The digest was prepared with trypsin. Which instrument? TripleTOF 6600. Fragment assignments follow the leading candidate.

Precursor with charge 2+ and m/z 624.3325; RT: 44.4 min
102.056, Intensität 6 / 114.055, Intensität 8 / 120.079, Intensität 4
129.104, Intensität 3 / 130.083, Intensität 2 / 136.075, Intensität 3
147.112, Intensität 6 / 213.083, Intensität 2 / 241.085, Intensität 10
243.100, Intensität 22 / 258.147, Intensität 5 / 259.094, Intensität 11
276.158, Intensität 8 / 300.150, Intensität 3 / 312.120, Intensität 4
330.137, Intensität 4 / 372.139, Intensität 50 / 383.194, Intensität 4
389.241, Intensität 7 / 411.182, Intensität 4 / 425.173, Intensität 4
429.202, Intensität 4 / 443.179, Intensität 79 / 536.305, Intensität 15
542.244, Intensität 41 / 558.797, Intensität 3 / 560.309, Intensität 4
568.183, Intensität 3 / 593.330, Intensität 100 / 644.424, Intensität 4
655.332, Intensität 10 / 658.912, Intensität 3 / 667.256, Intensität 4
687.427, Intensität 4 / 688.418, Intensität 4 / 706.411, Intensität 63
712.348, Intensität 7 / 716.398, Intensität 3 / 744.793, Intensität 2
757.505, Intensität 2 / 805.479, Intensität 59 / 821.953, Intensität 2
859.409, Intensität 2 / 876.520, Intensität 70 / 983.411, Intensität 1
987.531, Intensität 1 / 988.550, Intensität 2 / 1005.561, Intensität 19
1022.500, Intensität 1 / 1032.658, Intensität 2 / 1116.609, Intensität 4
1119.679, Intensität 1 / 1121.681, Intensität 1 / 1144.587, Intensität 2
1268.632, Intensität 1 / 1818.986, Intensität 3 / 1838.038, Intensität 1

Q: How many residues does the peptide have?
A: The peptide has 11 residues.

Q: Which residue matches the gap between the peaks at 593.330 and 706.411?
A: Delta = 113.081; match: leucine or isoleucine (L/I) (residue mass 113.084).

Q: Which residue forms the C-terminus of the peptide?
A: Lysine, K.

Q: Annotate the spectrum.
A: Imm-E = 102.056 | b1 = 114.055 | Imm-F = 120.079 | y1-H2O = 129.104 | y1 = 147.112 | b2 = 243.100 | y2-H2O = 258.147 | internal-EE = 259.094 | y2 = 276.158 | b3 = 372.139 | y3 = 389.241 | b4-H2O = 425.173 | b4 = 443.179 | y4 = 536.305 | b5 = 542.244 | y10-H2O^2 = 558.797 | y5 = 593.330 | b6 = 655.332 | y6 = 706.411 | b7 = 712.348 | y7 = 805.479 | b8 = 859.409 | y8 = 876.520 | y9-H2O = 987.531 | y9-NH3 = 988.550 | y9 = 1005.561 | y10-H2O = 1116.609

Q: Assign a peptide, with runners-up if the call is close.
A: (+42.01)-AEEAVLGFLEK
Estimated confidence: 0.99
Could also be: none close

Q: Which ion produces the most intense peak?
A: At m/z 593.330: y5, corresponding to the last 5 residues (GFLEK), charge 1+.

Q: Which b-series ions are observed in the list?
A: b1, b2, b3, b4, b5, b6, b7 and b8.

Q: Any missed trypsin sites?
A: Zero missed sites.